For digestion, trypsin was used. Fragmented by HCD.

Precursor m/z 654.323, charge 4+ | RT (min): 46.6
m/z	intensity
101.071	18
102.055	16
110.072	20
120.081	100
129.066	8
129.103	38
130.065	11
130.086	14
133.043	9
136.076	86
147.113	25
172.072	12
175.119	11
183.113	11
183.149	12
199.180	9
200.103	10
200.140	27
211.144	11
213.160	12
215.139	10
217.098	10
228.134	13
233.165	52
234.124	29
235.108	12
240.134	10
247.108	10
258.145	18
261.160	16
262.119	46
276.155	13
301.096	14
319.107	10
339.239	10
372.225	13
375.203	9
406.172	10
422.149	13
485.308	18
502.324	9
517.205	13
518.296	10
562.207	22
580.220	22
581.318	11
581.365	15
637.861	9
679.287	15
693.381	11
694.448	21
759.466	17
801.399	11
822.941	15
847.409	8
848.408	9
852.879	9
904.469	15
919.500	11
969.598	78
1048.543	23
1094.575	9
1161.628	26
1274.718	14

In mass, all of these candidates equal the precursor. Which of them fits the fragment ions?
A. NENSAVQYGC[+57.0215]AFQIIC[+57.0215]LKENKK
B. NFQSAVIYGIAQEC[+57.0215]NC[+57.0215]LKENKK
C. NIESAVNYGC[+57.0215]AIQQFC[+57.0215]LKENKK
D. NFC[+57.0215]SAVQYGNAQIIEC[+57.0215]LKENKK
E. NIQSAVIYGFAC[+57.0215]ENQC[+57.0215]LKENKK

Best fit: D

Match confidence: 0.99
What each peak is:
- 147.113: y1
- 518.296: y4
- 759.466: y6
- 919.500: y7
- 1048.543: y8
- 1161.628: y9
- 581.318: y9^2+
- 1274.718: y10
- 637.861: y10^2+
- 822.941: y14^2+
- 904.469: y15^2+
- 262.119: b2
- 422.149: b3
- 580.220: b5
- 679.287: b6
- 129.103: y1-H2O
- 130.086: y1-NH3
- 372.225: y3-NH3
- 693.381: y11-NH3^2+
- 562.207: b5-H2O
- 234.124: a2
- 172.072: int(GN)
- 200.103: int(AQ)
- 200.140: int(VQ-CO)
- 228.134: int(VQ)
- 240.134: int(KE-H2O)
- 258.145: int(KE)
- 301.096: int(C[+57.0215]SA-H2O)
- 319.107: int(C[+57.0215]SA)
- 406.172: int(YGNA)
- 101.071: imm. Q
- 102.055: imm. E
- 120.081: imm. F
- 133.043: imm. C(cam)
- 136.076: imm. Y